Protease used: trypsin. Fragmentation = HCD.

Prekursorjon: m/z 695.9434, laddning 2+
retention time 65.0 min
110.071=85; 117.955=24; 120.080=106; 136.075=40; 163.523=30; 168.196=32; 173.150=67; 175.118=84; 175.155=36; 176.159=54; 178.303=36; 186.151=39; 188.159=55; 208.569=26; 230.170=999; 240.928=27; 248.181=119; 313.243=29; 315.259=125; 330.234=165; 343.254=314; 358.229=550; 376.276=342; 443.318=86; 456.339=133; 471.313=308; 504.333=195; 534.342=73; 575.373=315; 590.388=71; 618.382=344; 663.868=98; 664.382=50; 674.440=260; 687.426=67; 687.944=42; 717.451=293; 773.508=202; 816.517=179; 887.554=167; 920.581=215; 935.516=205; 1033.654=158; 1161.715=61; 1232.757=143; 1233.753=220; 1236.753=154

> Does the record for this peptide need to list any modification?
Yes: a TMT 6/10/11-plex tag on the N-terminus and a TMT 6/10/11-plex tag on K8.

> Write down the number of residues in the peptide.
It contains 8 residues.

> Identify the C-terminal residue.
Lysine, i.e. K.

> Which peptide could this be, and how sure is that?
[TMT6plex]-QLFVVAQK[TMT6plex] [0.99]

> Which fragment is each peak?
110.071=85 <unknown>; 117.955=24 <unknown>; 120.080=106 <imm. F>; 136.075=40 <unknown>; 163.523=30 <unknown>; 168.196=32 <unknown>; 173.150=67 <unknown>; 175.118=84 <unknown>; 175.155=36 <unknown>; 176.159=54 <unknown>; 178.303=36 <unknown>; 186.151=39 <unknown>; 188.159=55 <unknown>; 208.569=26 <unknown>; 230.170=999 <intact tag>; 240.928=27 <unknown>; 248.181=119 <unknown>; 313.243=29 <unknown>; 315.259=125 <unknown>; 330.234=165 <a1>; 343.254=314 <unknown>; 358.229=550 <b1>; 376.276=342 <y1>; 443.318=86 <a2>; 456.339=133 <unknown>; 471.313=308 <b2>; 504.333=195 <y2>; 534.342=73 <unknown>; 575.373=315 <y3>; 590.388=71 <a3>; 618.382=344 <b3>; 663.868=98 <unknown>; 664.382=50 <unknown>; 674.440=260 <y4>; 687.426=67 <p-17^2>; 687.944=42 <unknown>; 717.451=293 <b4>; 773.508=202 <y5>; 816.517=179 <b5>; 887.554=167 <b6>; 920.581=215 <y6>; 935.516=205 <unknown>; 1033.654=158 <y7>; 1161.715=61 <unknown>; 1232.757=143 <unknown>; 1233.753=220 <unknown>; 1236.753=154 <unknown>

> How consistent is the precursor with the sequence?
The deviation from the calculated m/z of 695.9448 is -2.0 ppm.